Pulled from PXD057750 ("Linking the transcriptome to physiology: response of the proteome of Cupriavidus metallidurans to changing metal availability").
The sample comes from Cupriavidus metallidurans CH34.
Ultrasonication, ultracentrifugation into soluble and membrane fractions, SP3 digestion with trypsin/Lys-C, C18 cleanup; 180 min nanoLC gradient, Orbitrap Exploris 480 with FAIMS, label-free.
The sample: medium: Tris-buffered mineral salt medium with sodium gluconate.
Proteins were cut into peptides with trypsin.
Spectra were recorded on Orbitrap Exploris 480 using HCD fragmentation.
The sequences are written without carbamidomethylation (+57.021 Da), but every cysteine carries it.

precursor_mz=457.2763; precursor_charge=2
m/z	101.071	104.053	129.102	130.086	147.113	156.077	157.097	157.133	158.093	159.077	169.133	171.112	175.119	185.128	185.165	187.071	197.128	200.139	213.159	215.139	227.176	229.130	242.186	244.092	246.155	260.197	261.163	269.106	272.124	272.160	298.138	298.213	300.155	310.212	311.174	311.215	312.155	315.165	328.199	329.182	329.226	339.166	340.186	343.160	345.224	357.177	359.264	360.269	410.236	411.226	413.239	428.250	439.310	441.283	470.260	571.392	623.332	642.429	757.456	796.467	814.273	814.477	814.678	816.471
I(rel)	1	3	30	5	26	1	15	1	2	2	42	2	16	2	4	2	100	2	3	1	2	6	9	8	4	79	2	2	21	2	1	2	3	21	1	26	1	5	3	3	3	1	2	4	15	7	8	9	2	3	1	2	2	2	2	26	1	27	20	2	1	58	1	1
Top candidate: VGDALIVAR
Confidence in the match: high
Formula: C40H72N12O12
Monoisotopic mass: 912.5393 Da
Precursor error: -1.3 ppm
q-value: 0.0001
Taxon: Cupriavidus metallidurans
Measured neutral mass: 912.538 Da
Order taken from the database: none
Ions assigned: 129.102 -> a2, 157.097 -> b2, 158.093 -> y1-NH3, 175.119 -> y1, 229.130 -> y2-NH3, 244.092 -> internal GDA, 246.155 -> y2, 272.124 -> b3, 298.213 -> internal ALI, 300.155 -> internal DAL, 315.165 -> a4, 328.199 -> y3-NH3, 343.160 -> b4, 345.224 -> y3, 357.177 -> internal GDAL, 413.239 -> internal DALI, 441.283 -> y4-NH3, 571.392 -> y5, 642.429 -> y6, 757.456 -> y7, 796.467 -> y8-H2O, 814.477 -> y8